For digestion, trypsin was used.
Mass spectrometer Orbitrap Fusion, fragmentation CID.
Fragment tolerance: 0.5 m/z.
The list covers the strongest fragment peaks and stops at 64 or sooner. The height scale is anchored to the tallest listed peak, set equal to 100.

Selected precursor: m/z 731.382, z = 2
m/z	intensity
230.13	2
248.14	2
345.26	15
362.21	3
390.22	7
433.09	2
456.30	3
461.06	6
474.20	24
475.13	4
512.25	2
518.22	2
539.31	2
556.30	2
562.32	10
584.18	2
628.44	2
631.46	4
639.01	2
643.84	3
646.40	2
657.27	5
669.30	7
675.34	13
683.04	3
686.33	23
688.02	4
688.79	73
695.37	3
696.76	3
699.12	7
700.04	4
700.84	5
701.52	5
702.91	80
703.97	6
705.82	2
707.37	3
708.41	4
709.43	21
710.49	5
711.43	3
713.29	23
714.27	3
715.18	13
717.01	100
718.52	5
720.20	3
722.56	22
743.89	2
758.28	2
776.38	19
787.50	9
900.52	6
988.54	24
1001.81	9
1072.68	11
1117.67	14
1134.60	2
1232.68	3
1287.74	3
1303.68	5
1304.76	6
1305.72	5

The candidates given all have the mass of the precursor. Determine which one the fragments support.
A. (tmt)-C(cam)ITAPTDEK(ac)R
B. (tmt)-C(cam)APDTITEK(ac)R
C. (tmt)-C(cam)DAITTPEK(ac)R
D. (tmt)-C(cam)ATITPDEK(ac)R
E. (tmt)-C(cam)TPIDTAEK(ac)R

Candidate D, (tmt)-C(cam)ATITPDEK(ac)R. b and y ions matched: 10 for A, 11 for B, 8 for C, 16 for D and 10 for E.

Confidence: 99%
Fragment annotation:
345.26,y2
362.21,a1
390.22,b1
456.30,y3-18
474.20,y3
475.13,y3 iso1
562.32,b3
657.27,b4-18
669.30,y5-17
675.34,b4
686.33,y5
722.56,parent-18(2+)
776.38,b5
787.50,y6
900.52,y7
988.54,b7
1001.81,y8
1072.68,y9
1117.67,b8
1287.74,b9